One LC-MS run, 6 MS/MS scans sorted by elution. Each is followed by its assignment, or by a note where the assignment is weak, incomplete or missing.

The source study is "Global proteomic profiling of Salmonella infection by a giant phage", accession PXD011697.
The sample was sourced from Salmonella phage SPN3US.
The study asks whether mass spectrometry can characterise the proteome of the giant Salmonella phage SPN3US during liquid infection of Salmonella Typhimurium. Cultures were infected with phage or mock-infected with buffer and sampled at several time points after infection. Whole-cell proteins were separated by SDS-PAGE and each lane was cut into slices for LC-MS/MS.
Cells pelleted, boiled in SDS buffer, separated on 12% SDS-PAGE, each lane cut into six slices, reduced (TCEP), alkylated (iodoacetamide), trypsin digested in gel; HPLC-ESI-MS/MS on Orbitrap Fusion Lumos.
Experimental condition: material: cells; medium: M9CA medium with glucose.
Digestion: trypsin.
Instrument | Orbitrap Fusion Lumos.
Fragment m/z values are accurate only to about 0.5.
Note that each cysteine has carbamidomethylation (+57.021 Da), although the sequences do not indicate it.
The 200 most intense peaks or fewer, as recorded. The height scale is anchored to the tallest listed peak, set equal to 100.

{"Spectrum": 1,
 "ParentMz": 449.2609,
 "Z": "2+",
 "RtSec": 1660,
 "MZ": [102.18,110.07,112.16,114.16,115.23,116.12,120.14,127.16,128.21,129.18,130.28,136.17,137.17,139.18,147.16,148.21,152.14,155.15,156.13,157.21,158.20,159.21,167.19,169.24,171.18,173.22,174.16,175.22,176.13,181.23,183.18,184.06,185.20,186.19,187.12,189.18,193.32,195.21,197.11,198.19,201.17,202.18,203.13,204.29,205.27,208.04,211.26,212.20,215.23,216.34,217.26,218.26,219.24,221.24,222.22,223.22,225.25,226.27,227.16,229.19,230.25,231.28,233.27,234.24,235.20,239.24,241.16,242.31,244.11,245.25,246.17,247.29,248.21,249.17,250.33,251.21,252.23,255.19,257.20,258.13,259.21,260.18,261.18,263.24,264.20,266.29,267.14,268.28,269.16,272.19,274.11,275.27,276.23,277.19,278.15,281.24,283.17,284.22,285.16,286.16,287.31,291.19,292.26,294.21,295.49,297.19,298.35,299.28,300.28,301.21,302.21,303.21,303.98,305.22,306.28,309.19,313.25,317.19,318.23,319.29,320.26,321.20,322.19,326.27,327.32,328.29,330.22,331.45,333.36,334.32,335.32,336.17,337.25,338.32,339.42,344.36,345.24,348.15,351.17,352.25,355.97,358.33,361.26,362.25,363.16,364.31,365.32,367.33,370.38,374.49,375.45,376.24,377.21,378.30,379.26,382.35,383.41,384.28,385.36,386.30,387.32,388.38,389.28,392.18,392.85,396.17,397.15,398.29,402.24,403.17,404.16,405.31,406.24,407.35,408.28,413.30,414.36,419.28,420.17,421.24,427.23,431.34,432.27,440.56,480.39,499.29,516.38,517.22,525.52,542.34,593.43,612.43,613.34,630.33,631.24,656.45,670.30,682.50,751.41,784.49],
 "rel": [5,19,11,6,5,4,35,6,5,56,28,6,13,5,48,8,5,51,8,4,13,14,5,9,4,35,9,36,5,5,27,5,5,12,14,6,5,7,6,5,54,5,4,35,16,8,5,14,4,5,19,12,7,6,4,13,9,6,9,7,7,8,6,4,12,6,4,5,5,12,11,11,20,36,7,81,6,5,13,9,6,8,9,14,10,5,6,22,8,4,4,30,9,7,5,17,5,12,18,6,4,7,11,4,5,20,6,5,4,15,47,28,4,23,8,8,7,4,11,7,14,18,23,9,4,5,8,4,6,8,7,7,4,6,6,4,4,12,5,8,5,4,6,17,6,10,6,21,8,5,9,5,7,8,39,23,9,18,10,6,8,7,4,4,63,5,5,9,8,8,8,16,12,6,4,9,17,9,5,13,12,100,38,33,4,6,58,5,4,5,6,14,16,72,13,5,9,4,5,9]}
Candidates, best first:
#1 (+26.02)-IKNPNTGK - 0.75
Measured neutral mass: 896.507 Da
Identified fragments:
112.16: a(1)
129.18: y(1)-H2O
147.16: y(1)
186.19: y(2)-H2O
187.12: y(2)-NH3
204.29: y(2)
251.21: b(2)-NH3
268.28: b(2)
305.22: y(3)
364.31: b(3)-H2O
382.35: b(3)
402.24: y(4)-NH3
419.28: y(4)
440.56: precursor-H2O^2
516.38: y(5)
517.22: y(5) 13C
593.43: b(5)
613.34: y(6)-NH3
630.33: y(6)
631.24: y(6) 13C

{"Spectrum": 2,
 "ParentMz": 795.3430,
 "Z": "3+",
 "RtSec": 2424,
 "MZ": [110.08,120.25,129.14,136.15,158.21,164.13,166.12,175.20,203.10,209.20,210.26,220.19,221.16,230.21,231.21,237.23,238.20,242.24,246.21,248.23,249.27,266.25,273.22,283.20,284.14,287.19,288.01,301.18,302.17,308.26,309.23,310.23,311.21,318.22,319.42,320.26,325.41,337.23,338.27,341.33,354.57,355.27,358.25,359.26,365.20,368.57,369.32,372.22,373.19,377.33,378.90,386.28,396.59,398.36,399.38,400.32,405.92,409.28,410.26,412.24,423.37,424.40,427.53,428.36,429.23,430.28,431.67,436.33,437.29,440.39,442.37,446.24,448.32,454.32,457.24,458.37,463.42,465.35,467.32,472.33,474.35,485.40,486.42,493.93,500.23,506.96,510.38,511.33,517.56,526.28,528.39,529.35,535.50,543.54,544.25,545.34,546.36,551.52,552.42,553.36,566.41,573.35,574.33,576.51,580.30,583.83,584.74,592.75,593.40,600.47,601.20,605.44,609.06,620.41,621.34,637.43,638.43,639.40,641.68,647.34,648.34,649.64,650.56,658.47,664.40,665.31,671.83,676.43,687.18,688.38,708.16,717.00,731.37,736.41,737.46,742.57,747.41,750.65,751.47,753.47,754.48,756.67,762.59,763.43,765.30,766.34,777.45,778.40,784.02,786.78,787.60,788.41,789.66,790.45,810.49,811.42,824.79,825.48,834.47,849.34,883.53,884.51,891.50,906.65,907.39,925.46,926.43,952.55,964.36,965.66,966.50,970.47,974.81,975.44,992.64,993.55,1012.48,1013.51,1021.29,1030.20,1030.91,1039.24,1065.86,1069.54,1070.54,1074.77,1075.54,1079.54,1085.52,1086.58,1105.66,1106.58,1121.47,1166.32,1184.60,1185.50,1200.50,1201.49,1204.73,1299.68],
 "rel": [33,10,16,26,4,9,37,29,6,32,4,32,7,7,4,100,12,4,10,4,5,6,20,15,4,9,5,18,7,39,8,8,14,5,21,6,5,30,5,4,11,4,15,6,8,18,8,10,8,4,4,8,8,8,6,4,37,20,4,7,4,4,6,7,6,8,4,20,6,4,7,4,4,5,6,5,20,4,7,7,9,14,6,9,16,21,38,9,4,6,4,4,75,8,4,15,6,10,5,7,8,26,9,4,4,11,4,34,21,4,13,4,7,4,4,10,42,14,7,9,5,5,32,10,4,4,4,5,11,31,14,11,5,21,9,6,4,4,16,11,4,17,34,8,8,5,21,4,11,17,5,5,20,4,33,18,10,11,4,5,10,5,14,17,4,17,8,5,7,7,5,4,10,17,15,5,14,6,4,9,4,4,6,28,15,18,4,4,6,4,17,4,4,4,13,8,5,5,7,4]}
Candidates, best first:
#1 VHAQHYFSDDN(+0.98)GSDGDKTYAR - 0.99
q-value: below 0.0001; Measured neutral mass: 2383.007 Da
Identified fragments:
110.08: Imm-H
120.25: Imm-F
136.15: Imm-Y
175.20: y(1)
209.20: a(2)
237.23: b(2)
246.21: y(2)
287.19: b(5)^2
308.26: b(3)
405.92: y(7)^2
409.28: y(3)
410.26: y(3) 13C
436.33: b(4)
437.29: b(4) 13C
463.42: y(8)^2
506.96: y(9)^2
510.38: y(4)
511.33: y(4) 13C
535.50: y(10)^2
543.54: b(9)^2
573.35: b(5)
574.33: b(5) 13C
592.75: y(11)^2
620.41: y(5)-H2O
638.43: y(5)
639.40: y(5) 13C
650.56: y(12)^2
658.47: b(11)^2
708.16: y(13)^2
736.41: b(6)
737.46: b(6) 13C
751.47: y(14)^2
753.47: y(6)
754.48: y(6) 13C
762.59: y(20)^3
789.66: precursor-H2O^3
810.49: y(7)
811.42: y(7) 13C
883.53: b(7)
884.51: b(7) 13C
906.65: y(16)^2
925.46: y(8)
926.43: y(8) 13C
952.55: b(8)-H2O
970.47: b(8)
1012.48: y(9)
1013.51: y(9) 13C
1069.54: y(10)
1070.54: y(10) 13C
1074.77: y(19)^2
1085.52: b(9)
1086.58: b(9) 13C
1105.66: b(20)^2
1184.60: y(11)
1185.50: y(11) 13C
1200.50: b(10)
1299.68: y(12)

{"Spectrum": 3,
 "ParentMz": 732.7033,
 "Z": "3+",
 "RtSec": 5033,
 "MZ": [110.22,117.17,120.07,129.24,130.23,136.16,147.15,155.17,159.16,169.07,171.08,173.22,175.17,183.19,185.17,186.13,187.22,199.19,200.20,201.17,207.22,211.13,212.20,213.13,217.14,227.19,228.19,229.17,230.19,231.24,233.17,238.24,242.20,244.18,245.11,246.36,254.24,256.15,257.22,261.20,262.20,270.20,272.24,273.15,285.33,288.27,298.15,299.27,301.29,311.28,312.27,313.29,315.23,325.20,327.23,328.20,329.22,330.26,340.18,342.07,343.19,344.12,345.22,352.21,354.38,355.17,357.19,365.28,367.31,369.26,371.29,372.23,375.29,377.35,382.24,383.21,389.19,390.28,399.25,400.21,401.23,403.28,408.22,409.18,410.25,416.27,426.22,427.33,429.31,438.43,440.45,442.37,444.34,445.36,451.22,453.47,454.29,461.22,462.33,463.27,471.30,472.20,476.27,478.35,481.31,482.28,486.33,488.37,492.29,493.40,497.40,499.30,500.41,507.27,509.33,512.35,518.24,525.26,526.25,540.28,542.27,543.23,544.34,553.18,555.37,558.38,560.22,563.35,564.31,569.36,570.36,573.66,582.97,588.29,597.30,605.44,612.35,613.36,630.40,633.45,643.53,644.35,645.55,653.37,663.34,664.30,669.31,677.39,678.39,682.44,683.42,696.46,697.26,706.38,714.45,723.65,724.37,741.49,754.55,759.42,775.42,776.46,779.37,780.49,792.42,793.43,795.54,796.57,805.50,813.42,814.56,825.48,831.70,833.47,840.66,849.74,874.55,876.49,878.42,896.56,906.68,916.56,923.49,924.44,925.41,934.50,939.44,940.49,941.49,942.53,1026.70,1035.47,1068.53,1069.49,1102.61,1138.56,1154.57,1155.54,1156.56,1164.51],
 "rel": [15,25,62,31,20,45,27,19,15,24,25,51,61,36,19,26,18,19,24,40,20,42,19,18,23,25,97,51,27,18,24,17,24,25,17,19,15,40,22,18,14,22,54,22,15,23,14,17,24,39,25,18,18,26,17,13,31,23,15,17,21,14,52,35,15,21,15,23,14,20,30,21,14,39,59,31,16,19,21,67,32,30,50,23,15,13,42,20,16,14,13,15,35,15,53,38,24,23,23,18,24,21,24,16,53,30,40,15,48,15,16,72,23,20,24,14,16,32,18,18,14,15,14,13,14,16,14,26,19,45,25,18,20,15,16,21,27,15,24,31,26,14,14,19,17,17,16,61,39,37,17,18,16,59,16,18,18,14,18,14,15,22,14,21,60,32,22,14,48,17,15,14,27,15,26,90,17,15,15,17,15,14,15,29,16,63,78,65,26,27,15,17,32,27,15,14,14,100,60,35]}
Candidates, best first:
#1 VQTAVPGTSTVSQ(+0.98)FDNAFGIR - 0.65
#2 VQTAVPGTSTVSQFDN(+0.98)AFGIR - 0.30
The site of the modification is ambiguous.
Species: Salmonella phage; Measured neutral mass: 2195.088 Da
Identified fragments (first sequence):
120.07: Imm-F
175.17: y(1)
228.19: b(2)
270.20: y(2)-H2O
288.27: y(2)
329.22: b(3)
345.22: y(3)
382.24: b(4)-H2O
400.21: b(4)
481.31: b(5)-H2O
492.29: y(4)
493.40: y(4) 13C
499.30: b(5)
500.41: b(5) 13C
563.35: y(5)
653.37: b(7)
677.39: y(6)
792.42: y(7)
793.43: y(7) 13C
849.74: y(16)^2
934.50: y(18)^2
939.44: y(8)
942.53: b(10)
1068.53: y(9)
1155.54: y(10)
1156.56: y(10) 13C

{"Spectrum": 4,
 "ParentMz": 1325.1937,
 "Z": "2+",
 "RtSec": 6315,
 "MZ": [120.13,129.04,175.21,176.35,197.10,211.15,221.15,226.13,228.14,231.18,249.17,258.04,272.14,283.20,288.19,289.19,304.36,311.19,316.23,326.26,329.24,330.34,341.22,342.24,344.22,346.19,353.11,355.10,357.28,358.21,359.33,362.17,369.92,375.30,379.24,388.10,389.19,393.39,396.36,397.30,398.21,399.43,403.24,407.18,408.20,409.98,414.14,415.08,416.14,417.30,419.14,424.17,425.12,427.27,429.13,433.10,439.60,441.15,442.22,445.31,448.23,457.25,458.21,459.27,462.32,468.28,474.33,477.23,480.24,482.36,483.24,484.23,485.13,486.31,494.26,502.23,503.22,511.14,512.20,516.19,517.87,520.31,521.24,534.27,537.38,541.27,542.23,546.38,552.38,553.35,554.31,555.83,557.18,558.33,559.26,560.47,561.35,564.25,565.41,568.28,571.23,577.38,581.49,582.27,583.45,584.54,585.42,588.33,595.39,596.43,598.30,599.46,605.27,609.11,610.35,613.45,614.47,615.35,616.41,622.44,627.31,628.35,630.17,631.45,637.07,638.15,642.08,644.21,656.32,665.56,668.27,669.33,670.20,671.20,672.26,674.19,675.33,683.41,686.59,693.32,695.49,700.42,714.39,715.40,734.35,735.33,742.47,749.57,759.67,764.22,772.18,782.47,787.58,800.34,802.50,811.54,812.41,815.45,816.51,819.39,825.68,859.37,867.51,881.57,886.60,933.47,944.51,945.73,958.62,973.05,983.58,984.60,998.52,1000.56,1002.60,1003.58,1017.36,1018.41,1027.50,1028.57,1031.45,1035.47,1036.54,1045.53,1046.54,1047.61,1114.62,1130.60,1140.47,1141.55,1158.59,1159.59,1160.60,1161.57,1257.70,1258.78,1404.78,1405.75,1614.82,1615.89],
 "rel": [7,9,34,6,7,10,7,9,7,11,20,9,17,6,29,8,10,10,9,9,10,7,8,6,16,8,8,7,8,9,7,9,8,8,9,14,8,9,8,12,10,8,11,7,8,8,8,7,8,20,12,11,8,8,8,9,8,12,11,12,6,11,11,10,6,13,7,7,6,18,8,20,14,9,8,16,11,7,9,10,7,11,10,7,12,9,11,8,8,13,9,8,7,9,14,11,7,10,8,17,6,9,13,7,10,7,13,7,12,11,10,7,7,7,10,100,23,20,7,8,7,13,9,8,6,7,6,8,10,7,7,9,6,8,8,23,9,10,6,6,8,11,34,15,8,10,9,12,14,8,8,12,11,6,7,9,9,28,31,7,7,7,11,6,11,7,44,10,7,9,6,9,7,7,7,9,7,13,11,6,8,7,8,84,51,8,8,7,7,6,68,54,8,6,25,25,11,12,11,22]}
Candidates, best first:
#1 FTIN(+0.98)GVGSSGNPLFVITETTPVELR - 0.25
#2 FTINGVGSSGN(+0.98)PLFVITETTPVELR - 0.15
The site of the modification is ambiguous.
Measured neutral mass: 2648.373 Da
Identified fragments (first sequence):
175.21: y(1)
221.15: a(2)
231.18: b(2)-H2O
249.17: b(2)
288.19: y(2)
344.22: b(3)-H2O
362.17: b(3)
417.30: y(3)
477.23: b(4)
516.19: b(5)-H2O or y(4)
534.27: b(5)
595.39: y(5)-H2O
605.27: a(6)
613.45: y(5)
614.47: y(5) 13C
672.26: b(7)-H2O
714.39: y(6)
715.40: y(6) 13C
759.67: y(13)^2
815.45: y(7)
944.51: y(8)
1017.36: b(11)-H2O
1018.41: b(11)-NH3
1027.50: y(9)-H2O
1035.47: b(11)
1045.53: y(9)
1046.54: y(9) 13C
1158.59: y(10)
1159.59: y(10) 13C
1257.70: y(11)
1258.78: y(11) 13C
1404.78: y(12)
1405.75: y(12) 13C
1614.82: y(14)

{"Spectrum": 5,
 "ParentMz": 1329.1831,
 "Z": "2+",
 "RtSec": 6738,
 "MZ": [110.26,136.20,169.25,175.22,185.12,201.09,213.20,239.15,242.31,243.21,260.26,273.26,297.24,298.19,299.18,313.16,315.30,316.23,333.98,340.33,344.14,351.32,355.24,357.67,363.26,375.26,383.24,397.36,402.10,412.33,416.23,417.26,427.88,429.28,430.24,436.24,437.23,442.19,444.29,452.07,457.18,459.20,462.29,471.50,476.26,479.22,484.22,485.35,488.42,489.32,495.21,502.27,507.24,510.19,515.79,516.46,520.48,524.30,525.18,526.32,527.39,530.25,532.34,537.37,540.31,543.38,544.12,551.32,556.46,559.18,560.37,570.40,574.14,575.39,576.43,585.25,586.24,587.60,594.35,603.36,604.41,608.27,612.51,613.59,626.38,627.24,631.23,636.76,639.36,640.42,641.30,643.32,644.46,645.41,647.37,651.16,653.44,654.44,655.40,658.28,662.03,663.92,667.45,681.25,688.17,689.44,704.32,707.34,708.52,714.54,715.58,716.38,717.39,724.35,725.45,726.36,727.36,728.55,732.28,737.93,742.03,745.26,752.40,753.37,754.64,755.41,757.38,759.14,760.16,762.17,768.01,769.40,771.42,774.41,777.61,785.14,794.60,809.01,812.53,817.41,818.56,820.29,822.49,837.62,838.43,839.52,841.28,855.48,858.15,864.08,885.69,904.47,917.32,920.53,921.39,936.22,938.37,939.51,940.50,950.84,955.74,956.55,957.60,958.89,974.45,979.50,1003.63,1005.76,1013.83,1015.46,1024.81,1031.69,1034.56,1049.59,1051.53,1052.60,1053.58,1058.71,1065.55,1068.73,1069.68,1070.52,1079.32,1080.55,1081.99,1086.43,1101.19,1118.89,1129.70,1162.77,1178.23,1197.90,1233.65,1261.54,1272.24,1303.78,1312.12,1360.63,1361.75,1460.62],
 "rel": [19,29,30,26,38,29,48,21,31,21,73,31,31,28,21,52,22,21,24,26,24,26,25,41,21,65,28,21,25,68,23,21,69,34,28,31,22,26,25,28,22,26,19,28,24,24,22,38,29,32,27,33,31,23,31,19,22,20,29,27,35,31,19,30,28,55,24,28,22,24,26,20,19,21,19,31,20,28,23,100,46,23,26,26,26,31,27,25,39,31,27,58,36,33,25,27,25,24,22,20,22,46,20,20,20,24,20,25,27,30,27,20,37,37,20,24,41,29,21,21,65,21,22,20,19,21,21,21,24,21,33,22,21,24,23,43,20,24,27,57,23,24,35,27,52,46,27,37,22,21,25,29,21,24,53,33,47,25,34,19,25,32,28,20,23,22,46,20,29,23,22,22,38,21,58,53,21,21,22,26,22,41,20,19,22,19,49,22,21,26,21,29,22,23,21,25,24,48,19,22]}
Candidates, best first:
#1 VLAQDNTLTIQVGANDGETIDIDLK selected as M+1 - 0.70
#2 VLAQDNTLTIQ(+0.98)VGANDGETIDIDLK - 0.15
Measured neutral mass: 2656.352 Da (M+1 peak)
Identified fragments (first sequence):
185.12: a(2)
213.20: b(2)
260.26: y(2)
375.26: y(3)
412.33: b(4)
488.42: y(4)
510.19: b(5)-NH3
527.39: b(5)
603.36: y(5)
604.41: y(5) 13C
724.35: b(7)-H2O
817.41: y(7)
818.56: y(7) 13C
838.43: b(8)-NH3
855.48: b(8)
956.55: b(9)
1003.63: y(9)
1360.63: y(13)
1361.75: y(13) 13C

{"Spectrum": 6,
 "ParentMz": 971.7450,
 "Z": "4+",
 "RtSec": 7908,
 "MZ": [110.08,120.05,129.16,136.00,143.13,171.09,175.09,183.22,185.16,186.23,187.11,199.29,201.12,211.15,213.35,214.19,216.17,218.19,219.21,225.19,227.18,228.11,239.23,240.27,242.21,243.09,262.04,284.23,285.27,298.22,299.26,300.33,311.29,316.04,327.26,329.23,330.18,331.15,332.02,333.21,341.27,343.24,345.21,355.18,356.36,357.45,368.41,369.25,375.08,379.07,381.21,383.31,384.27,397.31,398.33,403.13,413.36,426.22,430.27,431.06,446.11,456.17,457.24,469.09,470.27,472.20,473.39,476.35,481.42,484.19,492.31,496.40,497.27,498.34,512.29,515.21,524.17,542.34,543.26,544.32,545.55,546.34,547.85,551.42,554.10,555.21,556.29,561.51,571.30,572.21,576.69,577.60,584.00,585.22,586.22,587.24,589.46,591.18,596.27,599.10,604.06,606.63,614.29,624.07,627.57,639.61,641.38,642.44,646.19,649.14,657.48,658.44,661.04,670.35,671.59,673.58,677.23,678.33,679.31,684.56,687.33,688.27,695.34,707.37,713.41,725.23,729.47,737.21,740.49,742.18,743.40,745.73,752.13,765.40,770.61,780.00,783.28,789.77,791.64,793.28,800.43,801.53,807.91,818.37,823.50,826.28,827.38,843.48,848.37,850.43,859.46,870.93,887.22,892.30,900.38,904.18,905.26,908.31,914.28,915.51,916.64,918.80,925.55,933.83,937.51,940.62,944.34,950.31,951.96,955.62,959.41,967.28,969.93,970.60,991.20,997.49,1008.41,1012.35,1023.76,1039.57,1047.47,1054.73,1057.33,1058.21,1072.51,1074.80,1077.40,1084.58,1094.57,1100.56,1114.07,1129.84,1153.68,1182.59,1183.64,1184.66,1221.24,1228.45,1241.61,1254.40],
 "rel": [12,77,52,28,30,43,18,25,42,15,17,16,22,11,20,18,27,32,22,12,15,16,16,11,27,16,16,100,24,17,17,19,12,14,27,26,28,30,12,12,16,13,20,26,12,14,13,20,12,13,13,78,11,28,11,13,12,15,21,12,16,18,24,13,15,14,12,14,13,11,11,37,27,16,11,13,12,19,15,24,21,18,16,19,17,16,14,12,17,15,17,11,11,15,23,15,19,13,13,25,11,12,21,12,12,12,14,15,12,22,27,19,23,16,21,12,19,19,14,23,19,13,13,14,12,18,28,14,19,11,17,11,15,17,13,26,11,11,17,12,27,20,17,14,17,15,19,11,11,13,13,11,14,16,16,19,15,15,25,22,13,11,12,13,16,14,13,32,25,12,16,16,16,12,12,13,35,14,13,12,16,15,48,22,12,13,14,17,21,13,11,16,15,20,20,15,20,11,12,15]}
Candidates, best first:
#1 AVIVLDENDNVIFSQLVDEITHEPDYDAALN(+0.98)VLKA - 0.85
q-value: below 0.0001; Measured neutral mass: 3882.951 Da
Identified fragments:
110.08: Imm-H
120.05: Imm-F
136.00: Imm-Y
143.13: a(2)
171.09: b(2)
218.19: y(2)
284.23: b(3)
383.31: b(4)
384.27: b(4) 13C
430.27: y(4)
496.40: b(5)
658.44: y(6)
729.47: y(7)
740.49: b(7)
800.43: y(8)
915.51: y(9)
916.64: y(9) 13C
950.31: y(17)^2
1008.41: y(18)^2
1057.33: y(19)^2 or b(19)^2
1114.07: y(20)^2 or b(20)^2
1182.59: b(11)